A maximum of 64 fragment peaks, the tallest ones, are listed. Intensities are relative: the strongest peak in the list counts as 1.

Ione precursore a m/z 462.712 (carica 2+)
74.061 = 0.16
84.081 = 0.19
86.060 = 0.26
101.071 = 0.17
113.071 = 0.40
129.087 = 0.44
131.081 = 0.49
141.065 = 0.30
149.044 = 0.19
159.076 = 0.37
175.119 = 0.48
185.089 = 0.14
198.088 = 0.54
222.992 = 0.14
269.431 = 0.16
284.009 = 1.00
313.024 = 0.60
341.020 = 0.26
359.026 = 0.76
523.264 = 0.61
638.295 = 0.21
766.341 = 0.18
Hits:
1. GTGADGYQR 0.99
Elemental formula: C37H57N13O15
Calculated mass: 923.4097 Da
Share of listed intensity explained: 44%
Bonds covered: 4 of 8
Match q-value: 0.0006
Protein match: Uncharacterized protein (SP_2093, A0A0H2US03)
Location: 282-290
Species: Streptococcus pneumoniae
Residues the ladder does not order: G1-T2, G3-A4, G6-Q8
Interpreted peaks:
74.061,T immonium
101.071,Q immonium
131.081,a2
141.065,b2-H2O
159.076,b2
175.119,y1
198.088,b3-H2O
523.264,y4
638.295,y5
766.341,y7

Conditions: Organisms in this study: Streptococcus pneumoniae TIGR4 and Streptococcus pneumoniae D39. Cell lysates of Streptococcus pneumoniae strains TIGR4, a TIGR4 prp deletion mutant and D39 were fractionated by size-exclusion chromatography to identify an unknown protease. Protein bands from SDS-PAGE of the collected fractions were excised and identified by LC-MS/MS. Digest: trypsin. Data were collected on Q Exactive HF.